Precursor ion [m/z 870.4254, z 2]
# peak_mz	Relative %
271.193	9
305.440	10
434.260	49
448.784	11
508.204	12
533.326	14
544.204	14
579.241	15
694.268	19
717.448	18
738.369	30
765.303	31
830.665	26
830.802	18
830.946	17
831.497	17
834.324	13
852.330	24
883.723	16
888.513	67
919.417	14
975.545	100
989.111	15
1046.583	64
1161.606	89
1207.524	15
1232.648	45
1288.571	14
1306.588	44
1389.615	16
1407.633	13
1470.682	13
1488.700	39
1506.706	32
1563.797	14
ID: YTDQADASGNK[Propionyl]VTVSK (80%)
Observed mass: 1738.836 Da
Labelled peaks: y4 at 434.260; y5 +V at 533.326; y6 +K[Propionyl] at 717.448; y7 +N at 831.497; y8 +G at 888.513; y9 +S at 975.545; y10 +A at 1046.583; y11 +D at 1161.606; y12 +A at 1232.648; y14^2 +DQ at 738.369; b4 at 508.204; b5 +A at 579.241; b6 +D at 694.268; b7 +A at 765.303; b8 +S at 852.330; b11 +GNK[Propionyl] at 1207.524; b12 +V at 1306.588; b13 +T at 1407.633; b14 +V at 1506.706; b8-18 at 834.324; b12-18 at 1288.571; b13-18 at 1389.615; b14-18 at 1488.700

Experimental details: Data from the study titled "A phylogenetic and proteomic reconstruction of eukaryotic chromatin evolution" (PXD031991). Sample details: organism: Acanthamoeba castellanii; extract: acid-extracted histones. The proteins had been digested by trypsin. Mass spectrometer: Orbitrap Fusion Lumos. Fragmentation method: CID.